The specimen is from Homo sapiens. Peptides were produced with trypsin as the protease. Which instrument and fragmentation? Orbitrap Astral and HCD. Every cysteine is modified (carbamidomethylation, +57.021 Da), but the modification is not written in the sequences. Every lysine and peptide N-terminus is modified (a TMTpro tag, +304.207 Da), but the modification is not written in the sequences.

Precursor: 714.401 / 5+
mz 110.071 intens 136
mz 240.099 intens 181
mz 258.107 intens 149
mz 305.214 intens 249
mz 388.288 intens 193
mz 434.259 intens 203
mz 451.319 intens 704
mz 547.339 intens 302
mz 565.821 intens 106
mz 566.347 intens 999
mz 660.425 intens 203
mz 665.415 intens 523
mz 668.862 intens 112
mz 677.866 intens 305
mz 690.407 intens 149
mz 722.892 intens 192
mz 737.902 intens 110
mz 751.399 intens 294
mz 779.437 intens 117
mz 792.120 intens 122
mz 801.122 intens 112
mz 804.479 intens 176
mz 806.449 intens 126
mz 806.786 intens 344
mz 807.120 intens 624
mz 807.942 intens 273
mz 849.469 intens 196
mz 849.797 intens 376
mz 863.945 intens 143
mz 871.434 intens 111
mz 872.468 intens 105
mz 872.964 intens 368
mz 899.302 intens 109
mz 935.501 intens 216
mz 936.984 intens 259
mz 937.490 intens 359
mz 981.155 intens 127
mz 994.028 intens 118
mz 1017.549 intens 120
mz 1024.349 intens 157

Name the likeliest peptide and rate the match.
ELINNELSHFLEEIKEQEVVDK
Match probability: 99%
Other contenders: none found

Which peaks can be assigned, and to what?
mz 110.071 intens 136 imm H
mz 240.099 intens 181 int. EQ-H2O
mz 258.107 intens 149 int. EQ
mz 305.214 intens 249 intact tag
mz 388.288 intens 193 none
mz 434.259 intens 203 b1
mz 451.319 intens 704 y1
mz 547.339 intens 302 b2
mz 565.821 intens 106 none
mz 566.347 intens 999 y2
mz 660.425 intens 203 b3
mz 665.415 intens 523 y3
mz 668.862 intens 112 b9-H2O 2+
mz 677.866 intens 305 b9 2+
mz 690.407 intens 149 int. KEQ
mz 722.892 intens 192 none
mz 737.902 intens 110 none
mz 751.399 intens 294 b10 2+
mz 779.437 intens 117 none
mz 792.120 intens 122 none
mz 801.122 intens 112 none
mz 804.479 intens 176 int. EEIK
mz 806.449 intens 126 none
mz 806.786 intens 344 b15 3+
mz 807.120 intens 624 b15 3+ iso1
mz 807.942 intens 273 b11 2+
mz 849.469 intens 196 none
mz 849.797 intens 376 b16 3+
mz 863.945 intens 143 b12-NH3 2+
mz 871.434 intens 111 none
mz 872.468 intens 105 b12 2+
mz 872.964 intens 368 none
mz 899.302 intens 109 none
mz 935.501 intens 216 b18 3+
mz 936.984 intens 259 b13 2+
mz 937.490 intens 359 b13 2+ iso1
mz 981.155 intens 127 none
mz 994.028 intens 118 none
mz 1017.549 intens 120 b6
mz 1024.349 intens 157 none

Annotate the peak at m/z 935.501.
The ion at m/z 935.501 is b18 3+, corresponding to the first 18 residues (ELINNELSHFLEEIKEQE), charge 3+.

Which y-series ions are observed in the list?
y1, y2 and y3.

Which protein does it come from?
Protein S100-B (S100B, P04271), residues 35 to 56.

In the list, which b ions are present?
b1, b2, b3, b6, b9, b10, b11, b12, b13, b15, b16 and b18.